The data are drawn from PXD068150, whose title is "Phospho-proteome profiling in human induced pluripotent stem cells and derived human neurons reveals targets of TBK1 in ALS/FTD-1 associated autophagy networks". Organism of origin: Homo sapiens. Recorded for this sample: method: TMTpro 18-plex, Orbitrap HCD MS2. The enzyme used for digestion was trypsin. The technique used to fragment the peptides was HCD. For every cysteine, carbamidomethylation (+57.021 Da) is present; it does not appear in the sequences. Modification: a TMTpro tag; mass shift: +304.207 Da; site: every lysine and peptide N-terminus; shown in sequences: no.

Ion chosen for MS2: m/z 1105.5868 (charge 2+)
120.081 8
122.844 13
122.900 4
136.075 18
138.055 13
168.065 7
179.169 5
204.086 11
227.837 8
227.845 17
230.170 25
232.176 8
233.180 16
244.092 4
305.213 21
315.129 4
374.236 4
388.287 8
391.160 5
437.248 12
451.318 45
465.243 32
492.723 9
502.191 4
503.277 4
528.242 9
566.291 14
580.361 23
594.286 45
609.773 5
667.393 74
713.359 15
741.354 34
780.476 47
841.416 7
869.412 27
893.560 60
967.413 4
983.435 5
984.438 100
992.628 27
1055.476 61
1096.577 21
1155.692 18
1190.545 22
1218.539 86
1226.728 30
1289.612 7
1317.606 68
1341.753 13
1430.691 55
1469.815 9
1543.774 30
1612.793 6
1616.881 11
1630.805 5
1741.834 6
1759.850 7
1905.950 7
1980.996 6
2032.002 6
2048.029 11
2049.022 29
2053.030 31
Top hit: CEFQDAYVLLSEK
Confidence in the match: 0.99
Elemental formula: C87[13C]14H158N18[15N]4O30S; Mass error: +0.2 ppm; Share of listed intensity explained: 81%; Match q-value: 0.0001; Protein match: 60 kDa heat shock protein, mitochondrial (HSPD1, P10809); Protein's organism: Homo sapiens; Neutral mass: 2209.159 Da; Residues whose order the peaks leave open: none
Annotation: {"y1": 451.318, "y2": 580.361, "y3": 667.393, "y4": 780.476, "y5": 893.560, "y6": 992.628, "y7": 1155.692, "y8": 1226.728, "y9": 1341.753, "y10": 1469.815, "y11": 1616.881, "b1": 465.243, "b2": 594.286, "b3": 741.354, "b4": 869.412, "b5": 984.438, "b6": 1055.476, "b7": 1218.539, "b8": 1317.606, "b9": 1430.691, "b10": 1543.774, "b11": 1630.805, "b12": 1759.850, "b5-NH3": 967.413, "b11-H2O": 1612.793, "b12-H2O": 1741.834, "a1": 437.248, "a2": 566.291, "a3": 713.359, "a4": 841.416, "a7": 1190.545, "a8": 1289.612, "precursor-H2O 2+": 1096.577, "QD internal": 244.092, "QDA internal": 315.129, "FQD internal": 391.160, "F immonium": 120.081, "Y immonium": 136.075, "intact tag": 305.213}